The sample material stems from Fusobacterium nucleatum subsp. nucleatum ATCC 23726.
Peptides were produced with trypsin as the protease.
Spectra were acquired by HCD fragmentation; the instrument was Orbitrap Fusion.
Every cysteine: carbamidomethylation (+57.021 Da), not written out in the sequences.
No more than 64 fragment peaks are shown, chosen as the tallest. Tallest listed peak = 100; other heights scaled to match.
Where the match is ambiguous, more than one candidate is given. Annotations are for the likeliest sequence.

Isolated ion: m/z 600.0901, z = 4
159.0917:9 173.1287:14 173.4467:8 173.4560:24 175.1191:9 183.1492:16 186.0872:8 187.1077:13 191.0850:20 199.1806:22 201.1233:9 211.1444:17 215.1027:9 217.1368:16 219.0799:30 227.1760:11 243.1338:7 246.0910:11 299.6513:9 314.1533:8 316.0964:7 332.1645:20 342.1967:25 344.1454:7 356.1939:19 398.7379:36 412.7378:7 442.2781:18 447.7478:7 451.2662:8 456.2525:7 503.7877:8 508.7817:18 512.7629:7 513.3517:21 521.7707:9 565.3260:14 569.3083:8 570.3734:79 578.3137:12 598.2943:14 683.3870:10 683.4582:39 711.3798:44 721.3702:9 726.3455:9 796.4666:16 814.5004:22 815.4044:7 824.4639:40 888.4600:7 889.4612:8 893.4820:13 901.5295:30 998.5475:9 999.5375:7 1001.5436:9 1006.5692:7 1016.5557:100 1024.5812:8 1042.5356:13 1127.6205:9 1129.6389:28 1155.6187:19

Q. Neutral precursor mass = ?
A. Using (m/z − 1.00728) × 4, the mass is 2396.331 Da.

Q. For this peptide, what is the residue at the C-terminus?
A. Lysine, symbol K.

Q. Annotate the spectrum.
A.
y4 513.3517
y5 +G 570.3734
y6 +L 683.4582
y7 +M 814.5004
y8 +S 901.5295
y8^2 451.2662
y9 +N[Deamidated] 1016.5557
y9^2 508.7817
y10 +L 1129.6389
y10^2 565.3260
b2 +LP 211.1444
b6 711.3798
b6^2 356.1939
b7 +L 824.4639
b7^2 412.7378
b9 +LS 1024.5812
b10 +M 1155.6187
b10^2 578.3137
y9-H2O 998.5475
y9-NH3 999.5375
b9-H2O 1006.5692
b9-H2O^2 503.7877
b10-H2O^2 569.3083
a2 183.1492
a6 683.3870
a7 796.4666
a10 1127.6205
internal-LS-CO 173.1287
internal-SM-CO 191.0850
internal-LL-CO 199.1806
internal-LS 201.1233
internal-SM 219.0799
internal-LL 227.1760
internal-LSM-H2O 314.1533
internal-LSM 332.1645
internal-PSREQ 598.2943

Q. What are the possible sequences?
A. LPSREQLLSMLLN[Deamidated]SMLGPIRK
Est. probability: 99%

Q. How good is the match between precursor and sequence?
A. Compared with the calculated m/z (600.0894), the error amounts to +1.2 ppm.

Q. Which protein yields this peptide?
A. Large ribosomal subunit protein uL10 (rplJ, Q8RHI4), residues 133 to 153.

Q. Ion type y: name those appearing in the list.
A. y4, y5, y6, y7, y8, y9 and y10.

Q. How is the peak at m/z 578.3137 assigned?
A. The peak at m/z 578.3137 is the ion b10^2, which here means the first 10 residues (LPSREQLLSM), charge 2+.